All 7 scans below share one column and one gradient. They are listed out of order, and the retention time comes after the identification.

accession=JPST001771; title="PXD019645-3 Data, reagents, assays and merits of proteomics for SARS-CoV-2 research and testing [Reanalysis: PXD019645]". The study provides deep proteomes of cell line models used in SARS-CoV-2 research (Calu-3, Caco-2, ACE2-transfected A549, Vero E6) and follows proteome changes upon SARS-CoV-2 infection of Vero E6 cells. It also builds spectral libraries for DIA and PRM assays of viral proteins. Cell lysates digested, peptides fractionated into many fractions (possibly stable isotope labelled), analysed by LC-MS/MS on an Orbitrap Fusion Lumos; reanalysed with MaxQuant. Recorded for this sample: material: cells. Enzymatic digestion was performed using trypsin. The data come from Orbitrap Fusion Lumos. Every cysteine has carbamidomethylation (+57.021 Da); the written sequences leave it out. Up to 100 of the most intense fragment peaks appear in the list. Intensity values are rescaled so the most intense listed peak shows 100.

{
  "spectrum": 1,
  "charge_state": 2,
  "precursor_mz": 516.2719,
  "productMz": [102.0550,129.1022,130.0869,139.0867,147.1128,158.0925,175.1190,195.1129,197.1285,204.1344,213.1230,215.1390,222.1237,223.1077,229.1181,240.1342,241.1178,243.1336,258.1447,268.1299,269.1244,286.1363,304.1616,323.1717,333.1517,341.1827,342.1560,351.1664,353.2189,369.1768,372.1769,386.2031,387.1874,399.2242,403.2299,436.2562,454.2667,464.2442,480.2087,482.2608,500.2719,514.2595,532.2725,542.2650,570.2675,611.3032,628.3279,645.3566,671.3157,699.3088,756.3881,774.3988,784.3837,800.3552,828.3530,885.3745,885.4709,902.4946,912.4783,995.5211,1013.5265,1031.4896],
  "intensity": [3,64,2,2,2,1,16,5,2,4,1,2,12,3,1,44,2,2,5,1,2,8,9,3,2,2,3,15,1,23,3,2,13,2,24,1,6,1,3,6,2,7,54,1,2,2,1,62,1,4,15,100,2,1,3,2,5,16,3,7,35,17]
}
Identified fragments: 175.1190 is y1+ +R; 304.1616 is y2+ +E; 403.2299 is y3+ +V; 532.2725 is y4+ +E; 645.3566 is y5+ +I; 774.3988 is y6+ +E; 902.4946 is y7+ +K; 258.1447 is b2+ +EK; 387.1874 is b3+ +E; 500.2719 is b4+ +I; 158.0925 is y1-NH3+; 386.2031 is y3-NH3+; 514.2595 is y4-H2O+; 628.3279 is y5-NH3+; 756.3881 is y6-H2O+; 885.4709 is y7-NH3+; 240.1342 is b2-H2O+; 241.1178 is b2-NH3+; 369.1768 is b3-H2O+; 482.2608 is b4-H2O+; 611.3032 is b5-H2O+; 102.0550 is a1+; 215.1390 is internal-EI-CO; 229.1181 is internal-EV; 243.1336 is internal-EI; 372.1769 is internal-EIE
Interpretation: EKEIEVER
Match confidence: 99%
Elution time: 3.5 minutes

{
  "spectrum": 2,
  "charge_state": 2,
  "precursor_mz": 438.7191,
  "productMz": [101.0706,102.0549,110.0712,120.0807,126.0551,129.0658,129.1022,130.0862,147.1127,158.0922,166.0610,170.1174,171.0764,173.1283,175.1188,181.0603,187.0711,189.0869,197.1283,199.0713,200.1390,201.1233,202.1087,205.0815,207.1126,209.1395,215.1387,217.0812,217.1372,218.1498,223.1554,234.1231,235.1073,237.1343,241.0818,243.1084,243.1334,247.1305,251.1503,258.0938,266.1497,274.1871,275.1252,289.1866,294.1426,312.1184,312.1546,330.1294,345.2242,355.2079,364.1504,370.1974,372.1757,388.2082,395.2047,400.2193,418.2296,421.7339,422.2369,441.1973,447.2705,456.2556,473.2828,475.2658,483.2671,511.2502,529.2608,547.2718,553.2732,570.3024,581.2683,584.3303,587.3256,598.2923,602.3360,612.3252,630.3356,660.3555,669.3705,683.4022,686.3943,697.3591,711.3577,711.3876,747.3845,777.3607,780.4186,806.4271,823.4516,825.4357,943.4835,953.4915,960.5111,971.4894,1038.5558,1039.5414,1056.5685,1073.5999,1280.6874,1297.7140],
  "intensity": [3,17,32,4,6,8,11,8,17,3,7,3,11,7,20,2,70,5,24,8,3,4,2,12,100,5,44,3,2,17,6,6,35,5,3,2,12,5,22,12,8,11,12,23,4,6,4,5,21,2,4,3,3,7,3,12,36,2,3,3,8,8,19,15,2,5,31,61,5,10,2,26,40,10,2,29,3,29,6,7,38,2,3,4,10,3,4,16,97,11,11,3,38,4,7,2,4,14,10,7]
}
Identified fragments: 147.1127 is y1+ +K; 218.1498 is y2+ +A; 289.1866 is y3+ +A; 418.2296 is y4+ +E; 547.2718 is y5+ +E; 660.3555 is y6+ +L; 747.3845 is y7+ +S; 217.0812 is b2+ +ES; 129.1022 is y1-H2O+; 130.0862 is y1-NH3+; 200.1390 is y2-H2O+; 201.1233 is y2-NH3+; 400.2193 is y4-H2O+; 529.2608 is y5-H2O+; 199.0713 is b2-H2O+; 312.1546 is b3-H2O+; 441.1973 is b4-H2O+; 102.0549 is a1+; 189.0869 is a2+; 312.1184 is internal-EEA-H2O; 330.1294 is internal-EEA; 372.1757 is internal-LEE
Interpretation: ESLEEAAK
Match confidence: 99%
Elution time: 4.4 minutes

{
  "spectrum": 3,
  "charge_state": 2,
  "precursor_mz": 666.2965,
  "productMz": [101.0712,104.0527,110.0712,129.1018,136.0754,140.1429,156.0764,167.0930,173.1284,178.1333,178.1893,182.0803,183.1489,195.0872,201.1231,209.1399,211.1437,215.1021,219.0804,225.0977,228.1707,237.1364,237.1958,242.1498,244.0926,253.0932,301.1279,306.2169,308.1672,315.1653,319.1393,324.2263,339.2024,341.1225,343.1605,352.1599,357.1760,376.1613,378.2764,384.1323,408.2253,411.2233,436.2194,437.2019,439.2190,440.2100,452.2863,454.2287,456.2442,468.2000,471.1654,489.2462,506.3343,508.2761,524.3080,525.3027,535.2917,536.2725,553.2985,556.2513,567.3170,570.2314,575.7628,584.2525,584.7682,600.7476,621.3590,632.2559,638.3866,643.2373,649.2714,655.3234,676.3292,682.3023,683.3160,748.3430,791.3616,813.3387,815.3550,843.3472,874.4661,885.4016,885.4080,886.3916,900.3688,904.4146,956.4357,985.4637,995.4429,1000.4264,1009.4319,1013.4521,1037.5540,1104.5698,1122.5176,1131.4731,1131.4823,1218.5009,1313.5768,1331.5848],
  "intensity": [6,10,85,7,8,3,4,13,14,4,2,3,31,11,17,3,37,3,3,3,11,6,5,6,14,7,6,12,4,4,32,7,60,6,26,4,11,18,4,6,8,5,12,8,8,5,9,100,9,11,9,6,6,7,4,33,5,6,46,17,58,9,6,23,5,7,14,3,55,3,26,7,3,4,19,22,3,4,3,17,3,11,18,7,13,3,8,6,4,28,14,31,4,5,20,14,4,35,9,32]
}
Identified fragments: 182.0803 is y1+ +Y; 319.1393 is y2+ +H; 376.1613 is y3+ +G; 489.2462 is y4+ +L; 649.2714 is y5+ +C; 748.3430 is y6+ +V; 885.4016 is y7+ +H; 1000.4264 is y8+ +D; 1131.4731 is y9+ +M; 1218.5009 is y10+ +S; 201.1231 is b2+ +LS; 584.2525 is b5+ +MDH; 683.3160 is b6+ +V; 843.3472 is b7+ +C; 956.4357 is b8+ +L; 1013.4521 is b9+ +G; 575.7628 is b10++ +H; 301.1279 is y2-H2O+; 600.7476 is y10-H2O++; 995.4429 is b9-H2O+; 173.1284 is a2+; 556.2513 is a5+; 655.3234 is a6+; 815.3550 is a7+; 985.4637 is a9+; 1331.5848 is parent+; 352.1599 is internal-DHV; 384.1323 is internal-MDH; 468.2000 is internal-CLGH; 471.1654 is internal-SMDH; 104.0527 is imm(M); 110.0712 is imm(H); 136.0754 is imm(Y)
Interpretation: LSMDHVCLGHY
Match confidence: 99%
Elution time: 8.8 minutes

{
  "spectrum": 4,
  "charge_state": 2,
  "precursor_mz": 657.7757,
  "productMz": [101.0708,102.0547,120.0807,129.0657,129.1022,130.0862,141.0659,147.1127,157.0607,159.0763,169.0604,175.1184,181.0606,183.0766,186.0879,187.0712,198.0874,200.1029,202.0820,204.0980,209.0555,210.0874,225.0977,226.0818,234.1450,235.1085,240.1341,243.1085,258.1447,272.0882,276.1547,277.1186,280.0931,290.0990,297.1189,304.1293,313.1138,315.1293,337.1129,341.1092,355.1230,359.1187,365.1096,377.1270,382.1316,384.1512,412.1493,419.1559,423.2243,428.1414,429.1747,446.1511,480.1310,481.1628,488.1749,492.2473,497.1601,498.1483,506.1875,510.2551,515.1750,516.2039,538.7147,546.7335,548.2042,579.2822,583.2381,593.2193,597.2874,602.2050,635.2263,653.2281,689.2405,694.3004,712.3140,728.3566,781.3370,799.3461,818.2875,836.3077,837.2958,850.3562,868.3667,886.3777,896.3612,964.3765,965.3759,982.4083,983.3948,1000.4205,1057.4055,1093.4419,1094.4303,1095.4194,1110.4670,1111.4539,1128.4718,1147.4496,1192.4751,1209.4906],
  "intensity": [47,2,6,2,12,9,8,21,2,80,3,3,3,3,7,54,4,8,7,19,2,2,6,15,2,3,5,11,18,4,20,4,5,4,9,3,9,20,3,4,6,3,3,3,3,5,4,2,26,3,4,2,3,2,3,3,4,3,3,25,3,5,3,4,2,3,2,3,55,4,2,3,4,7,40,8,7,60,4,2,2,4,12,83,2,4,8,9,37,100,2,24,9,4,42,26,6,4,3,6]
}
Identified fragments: 147.1127 is y1+ +K; 276.1547 is y2+ +E; 423.2243 is y3+ +F; 510.2551 is y4+ +S; 597.2874 is y5+ +S; 712.3140 is y6+ +D; 799.3461 is y7+ +S; 886.3777 is y8+ +S; 1000.4205 is y9+ +N; 1128.4718 is y10+ +Q; 187.0712 is b2+ +DA; 315.1293 is b3+ +Q; 429.1747 is b4+ +N; 516.2039 is b5+ +S; 129.1022 is y1-H2O+; 130.0862 is y1-NH3+; 258.1447 is y2-H2O+; 492.2473 is y4-H2O+; 579.2822 is y5-H2O+; 694.3004 is y6-H2O+; 781.3370 is y7-H2O+; 868.3667 is y8-H2O+; 982.4083 is y9-H2O+; 983.3948 is y9-NH3+; 1110.4670 is y10-H2O+; 1111.4539 is y10-NH3+; 169.0604 is b2-H2O+; 297.1189 is b3-H2O+; 412.1493 is b4-NH3+; 159.0763 is a2+; 200.1029 is internal-AQ; 202.0820 is internal-NS; 235.1085 is internal-SF; 243.1085 is internal-QN; 272.0882 is internal-SSD-H2O; 277.1186 is internal-FE; 290.0990 is internal-SSD; 377.1270 is internal-SSDS; 101.0708 is imm(Q); 102.0547 is imm(E); 120.0807 is imm(F)
Interpretation: DAQNSSDSSFEK
Match confidence: 99%
Elution time: 4.1 minutes

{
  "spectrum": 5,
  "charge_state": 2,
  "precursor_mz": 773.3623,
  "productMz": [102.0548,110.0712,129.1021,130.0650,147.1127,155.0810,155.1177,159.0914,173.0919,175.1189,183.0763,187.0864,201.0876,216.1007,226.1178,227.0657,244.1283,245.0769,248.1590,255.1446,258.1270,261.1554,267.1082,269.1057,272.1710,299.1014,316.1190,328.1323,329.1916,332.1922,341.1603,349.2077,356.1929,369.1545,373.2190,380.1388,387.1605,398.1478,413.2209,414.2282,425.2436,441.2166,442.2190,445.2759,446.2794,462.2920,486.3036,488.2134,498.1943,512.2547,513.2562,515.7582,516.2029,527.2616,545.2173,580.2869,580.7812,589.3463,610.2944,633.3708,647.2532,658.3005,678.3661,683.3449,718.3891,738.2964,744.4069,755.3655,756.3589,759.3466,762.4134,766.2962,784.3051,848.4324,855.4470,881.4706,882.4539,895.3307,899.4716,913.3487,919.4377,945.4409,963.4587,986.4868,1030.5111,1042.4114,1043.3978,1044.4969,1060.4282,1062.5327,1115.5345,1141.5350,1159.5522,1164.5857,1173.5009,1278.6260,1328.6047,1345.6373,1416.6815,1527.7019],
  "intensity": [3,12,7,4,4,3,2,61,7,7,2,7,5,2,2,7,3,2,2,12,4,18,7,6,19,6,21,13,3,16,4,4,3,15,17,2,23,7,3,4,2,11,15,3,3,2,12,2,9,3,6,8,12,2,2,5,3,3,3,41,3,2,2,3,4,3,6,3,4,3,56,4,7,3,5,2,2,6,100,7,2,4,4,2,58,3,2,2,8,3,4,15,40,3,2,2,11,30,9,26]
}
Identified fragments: 175.1189 is y1+ +R; 272.1710 is y2+ +P; 373.2190 is y3+ +T; 486.3036 is y4+ +L; 633.3708 is y5+ +F; 762.4134 is y6+ +E; 899.4716 is y7+ +H; 1030.5111 is y8+ +M; 515.7582 is y8++; 1159.5522 is y9+ +E; 580.2869 is y9++; 1345.6373 is y10+ +W; 1416.6815 is y11+ +A; 201.0876 is b2+ +EA; 387.1605 is b3+ +W; 516.2029 is b4+ +E; 647.2532 is b5+ +M; 784.3051 is b6+ +H; 913.3487 is b7+ +E; 1060.4282 is b8+ +F; 1173.5009 is b9+ +L; 255.1446 is y2-NH3+; 356.1929 is y3-NH3+; 744.4069 is y6-H2O+; 881.4706 is y7-H2O+; 882.4539 is y7-NH3+; 1141.5350 is y9-H2O+; 1328.6047 is y10-NH3+; 183.0763 is b2-H2O+; 369.1545 is b3-H2O+; 498.1943 is b4-H2O+; 766.2962 is b6-H2O+; 895.3307 is b7-H2O+; 1042.4114 is b8-H2O+; 102.0548 is a1+; 173.0919 is a2+; 488.2134 is a4+; 267.1082 is internal-HE; 269.1057 is internal-MH; 380.1388 is internal-EMH-H2O; 398.1478 is internal-EMH; 527.2616 is internal-HEFL; 545.2173 is internal-MHEF; 110.0712 is imm(H); 159.0914 is imm(W)
Interpretation: EAWEMHEFLTPR
Match confidence: 99%
Elution time: 10.9 minutes

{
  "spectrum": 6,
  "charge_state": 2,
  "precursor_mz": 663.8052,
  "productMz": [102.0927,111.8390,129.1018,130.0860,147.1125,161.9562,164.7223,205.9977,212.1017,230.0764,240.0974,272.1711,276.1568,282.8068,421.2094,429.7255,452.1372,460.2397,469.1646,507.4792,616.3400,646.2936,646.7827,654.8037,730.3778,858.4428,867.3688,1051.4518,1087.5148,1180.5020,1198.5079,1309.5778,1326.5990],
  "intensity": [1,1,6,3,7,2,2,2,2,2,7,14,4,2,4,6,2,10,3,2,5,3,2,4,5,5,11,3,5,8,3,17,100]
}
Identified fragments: 147.1125 is y1+ +K; 276.1568 is y2+ +E; 460.2397 is y4+ +PS; 616.3400 is y5+ +R; 730.3778 is y6+ +N; 858.4428 is y7+ +Q; 429.7255 is y7++; 1087.5148 is y9+ +ND; 240.0974 is b2+ +(pyro)-QQ; 469.1646 is b4+ +ND; 867.3688 is b7+ +QNR; 1051.4518 is b9+ +PS; 1180.5020 is b10+ +E; 129.1018 is y1-H2O+; 130.0860 is y1-NH3+; 421.2094 is y7-NH3++; 452.1372 is b4-NH3+; 212.1017 is a2+; 654.8037 is parent-H2O++; 1326.5990 is parent+
Interpretation: (pyro)-QQNDQNRPSEK
Match confidence: 99%
Elution time: 2.5 minutes

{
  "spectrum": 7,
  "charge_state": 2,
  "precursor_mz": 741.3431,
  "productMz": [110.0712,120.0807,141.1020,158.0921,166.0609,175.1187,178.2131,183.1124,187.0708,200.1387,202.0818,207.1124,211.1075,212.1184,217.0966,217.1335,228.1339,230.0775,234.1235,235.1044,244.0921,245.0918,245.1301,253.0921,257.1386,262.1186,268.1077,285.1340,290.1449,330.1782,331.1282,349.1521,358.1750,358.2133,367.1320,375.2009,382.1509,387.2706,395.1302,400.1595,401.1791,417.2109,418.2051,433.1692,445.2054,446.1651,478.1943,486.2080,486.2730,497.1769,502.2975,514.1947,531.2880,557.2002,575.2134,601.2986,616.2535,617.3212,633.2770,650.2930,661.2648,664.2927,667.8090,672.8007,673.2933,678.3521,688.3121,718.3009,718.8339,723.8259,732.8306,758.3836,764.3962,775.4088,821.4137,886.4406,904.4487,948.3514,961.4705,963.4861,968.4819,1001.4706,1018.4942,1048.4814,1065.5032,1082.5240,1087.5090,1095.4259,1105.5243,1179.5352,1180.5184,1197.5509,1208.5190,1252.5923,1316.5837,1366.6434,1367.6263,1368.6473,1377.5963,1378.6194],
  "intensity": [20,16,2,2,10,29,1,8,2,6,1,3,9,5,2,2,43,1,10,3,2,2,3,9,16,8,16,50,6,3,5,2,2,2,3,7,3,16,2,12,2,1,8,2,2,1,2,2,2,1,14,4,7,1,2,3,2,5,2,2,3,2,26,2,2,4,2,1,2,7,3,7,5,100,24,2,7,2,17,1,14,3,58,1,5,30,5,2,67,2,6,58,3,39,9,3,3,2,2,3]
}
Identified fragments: 175.1187 is y1+ +R; 387.2706 is y3+ +LV; 502.2975 is y4+ +D; 617.3212 is y5+ +D; 764.3962 is y6+ +F; 821.4137 is y7+ +G; 968.4819 is y8+ +F; 1082.5240 is y9+ +N; 1197.5509 is y10+ +D; 667.8090 is y11++ +H; 285.1340 is b2+ +FH; 400.1595 is b3+ +D; 158.0921 is y1-NH3+; 1065.5032 is y9-NH3+; 1179.5352 is y10-H2O+; 1180.5184 is y10-NH3+; 382.1509 is b3-H2O+; 497.1769 is b4-NH3+; 257.1386 is a2+; 732.8306 is parent-NH3++; 202.0818 is internal-DN-CO; 230.0775 is internal-DN; 234.1235 is internal-NF-CO; 253.0921 is internal-HD; 262.1186 is internal-NF; 110.0712 is imm(H); 120.0807 is imm(F)
Interpretation: FHDNFGFDDLVR
Match confidence: 99%
Elution time: 11.7 minutes